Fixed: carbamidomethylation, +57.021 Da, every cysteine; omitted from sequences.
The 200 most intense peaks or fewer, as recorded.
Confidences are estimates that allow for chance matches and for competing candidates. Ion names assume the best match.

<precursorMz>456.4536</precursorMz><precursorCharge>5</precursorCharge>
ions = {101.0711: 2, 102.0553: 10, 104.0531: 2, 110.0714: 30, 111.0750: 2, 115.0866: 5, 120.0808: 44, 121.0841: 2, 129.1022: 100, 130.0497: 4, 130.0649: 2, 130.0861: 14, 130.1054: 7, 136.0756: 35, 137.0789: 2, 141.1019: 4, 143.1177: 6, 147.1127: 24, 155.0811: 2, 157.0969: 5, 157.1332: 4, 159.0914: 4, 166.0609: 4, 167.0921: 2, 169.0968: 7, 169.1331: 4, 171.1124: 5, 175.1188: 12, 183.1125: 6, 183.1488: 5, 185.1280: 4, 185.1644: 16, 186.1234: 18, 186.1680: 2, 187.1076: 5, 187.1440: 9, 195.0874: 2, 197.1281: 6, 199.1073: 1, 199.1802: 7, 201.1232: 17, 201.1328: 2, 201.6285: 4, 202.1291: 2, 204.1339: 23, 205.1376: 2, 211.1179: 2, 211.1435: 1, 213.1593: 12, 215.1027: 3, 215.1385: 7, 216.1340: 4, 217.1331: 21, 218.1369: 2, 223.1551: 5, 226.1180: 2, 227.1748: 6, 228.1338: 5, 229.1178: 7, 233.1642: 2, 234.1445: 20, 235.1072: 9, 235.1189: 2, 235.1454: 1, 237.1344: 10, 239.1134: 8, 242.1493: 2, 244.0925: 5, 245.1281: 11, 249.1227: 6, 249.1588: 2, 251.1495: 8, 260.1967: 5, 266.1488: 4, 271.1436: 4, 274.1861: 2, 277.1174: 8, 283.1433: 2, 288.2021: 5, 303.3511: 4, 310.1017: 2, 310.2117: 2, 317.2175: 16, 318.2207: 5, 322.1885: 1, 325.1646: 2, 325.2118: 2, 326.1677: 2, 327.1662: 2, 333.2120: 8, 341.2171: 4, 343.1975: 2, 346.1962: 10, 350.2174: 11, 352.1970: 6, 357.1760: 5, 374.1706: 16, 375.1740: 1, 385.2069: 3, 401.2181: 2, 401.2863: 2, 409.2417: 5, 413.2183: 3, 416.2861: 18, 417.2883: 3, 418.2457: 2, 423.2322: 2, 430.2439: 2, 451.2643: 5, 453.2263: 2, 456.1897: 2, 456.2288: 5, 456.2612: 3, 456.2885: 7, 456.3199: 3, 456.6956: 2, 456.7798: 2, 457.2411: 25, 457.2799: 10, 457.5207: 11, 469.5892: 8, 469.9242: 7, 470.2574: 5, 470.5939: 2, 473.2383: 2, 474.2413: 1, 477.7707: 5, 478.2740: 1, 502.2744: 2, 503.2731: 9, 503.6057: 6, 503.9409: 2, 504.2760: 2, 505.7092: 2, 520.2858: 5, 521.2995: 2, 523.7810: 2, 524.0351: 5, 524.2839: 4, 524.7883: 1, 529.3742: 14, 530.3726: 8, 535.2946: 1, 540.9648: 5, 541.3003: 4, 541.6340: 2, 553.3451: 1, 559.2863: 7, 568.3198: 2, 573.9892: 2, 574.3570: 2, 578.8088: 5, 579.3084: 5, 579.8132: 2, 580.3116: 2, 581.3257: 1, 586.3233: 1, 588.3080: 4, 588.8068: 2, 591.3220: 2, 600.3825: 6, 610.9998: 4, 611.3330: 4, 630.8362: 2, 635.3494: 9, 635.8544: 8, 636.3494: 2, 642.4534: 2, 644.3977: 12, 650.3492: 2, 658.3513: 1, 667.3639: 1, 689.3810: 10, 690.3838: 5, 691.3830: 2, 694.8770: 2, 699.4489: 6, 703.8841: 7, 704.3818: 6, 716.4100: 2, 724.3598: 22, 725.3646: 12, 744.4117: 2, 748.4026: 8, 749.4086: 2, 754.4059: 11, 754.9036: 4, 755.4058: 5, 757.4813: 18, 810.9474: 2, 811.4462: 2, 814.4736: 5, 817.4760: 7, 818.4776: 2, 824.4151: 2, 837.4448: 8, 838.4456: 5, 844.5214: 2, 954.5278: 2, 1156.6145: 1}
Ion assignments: 147.1127 = y1; 234.1445 = y2; 333.2120 = y3; 574.3570 = y5; 689.3810 = y6; 817.4760 = y7; 409.2417 = y7^2+; 954.5278 = y8; 477.7707 = y8^2+; 1156.6145 = y10; 578.8088 = y10^2+; 635.3494 = y11^2+; 703.8841 = y12^2+; 469.5892 = y12^3+; 754.4059 = y13^2+; 503.2731 = y13^3+; 810.9474 = y14^2+; 540.9648 = y14^3+; 573.9892 = y15^3+; 186.1234 = b2; 430.2439 = b4; 559.2863 = b5; 658.3513 = b6; 129.1022 = y1-H2O; 130.0861 = y1-NH3; 216.1340 = y2-H2O; 215.1385 = y4-NH3^2+; 694.8770 = y12-H2O^2+; 169.0968 = b2-NH3; 266.1488 = b3-NH3; 413.2183 = b4-NH3; 271.1436 = b5-H2O^2+; 322.1885 = internal HLA; 341.2171 = internal QIV; 352.1970 = internal LTH; 357.1760 = internal DQI; 374.1706 = internal PFE; 423.2322 = internal THLA; 451.2643 = internal VLTH; 453.2263 = internal HLAM; 473.2383 = internal PFEV; 586.3233 = internal PFEVL; 101.0711 = Imm-Q; 102.0553 = Imm-E; 104.0531 = Imm-M; 110.0714 = Imm-H; 120.0808 = Imm-F; 111.0750 = Imm-H 13C; 121.0841 = Imm-F 13C; 235.1454 = y2 13C; 375.1740 = internal PFE 13C; 469.9242 = y12^3+ 13C; 470.2574 = y12^3+ 13C2; 470.5939 = y12^3+ 13C3; 474.2413 = internal PFEV 13C; 478.2740 = y8^2+ 13C; 503.6057 = y13^3+ 13C; 503.9409 = y13^3+ 13C2; 504.2760 = y13^3+ 13C3; 541.3003 = y14^3+ 13C; 541.6340 = y14^3+ 13C2; 579.3084 = y10^2+ 13C; 579.8132 = y10^2+ 13C2; 580.3116 = y10^2+ 13C3; 635.8544 = y11^2+ 13C; 690.3838 = y6 13C; 691.3830 = y6 13C2; 704.3818 = y12^2+ 13C; 754.9036 = y13^2+ 13C; 755.4058 = y13^2+ 13C2; 811.4462 = y14^2+ 13C; 818.4776 = y7 13C
Candidates, best first:
1) GKPFEVLTHLAMHKDQIVSK, almost certain
Modified residues: none
Theoretical neutral mass: 2277.2304 Da
Error: +0.6 ppm
Matched intensity: 43%
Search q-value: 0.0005
Measured neutral mass: 2277.232 Da
Order not shown by the fragments: G1-K2, P3-F4, A11-M12, Q16-I17

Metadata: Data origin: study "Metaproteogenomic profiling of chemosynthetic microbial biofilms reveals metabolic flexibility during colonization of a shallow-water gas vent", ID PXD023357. Conditions of this sample: organism: microbial mat metagenome (Epsilon- and Gammaproteobacteria); material: filamentous microbial biofilm; setting: shallow-water marine gas vent, about 3 m depth; extract: total protein, Laemmli buffer and urea, in-gel trypsin digest; method: label-free nanoLC-MS/MS, C18, Q Exactive HF, data-dependent acquisition. Proteins were proteolysed with trypsin.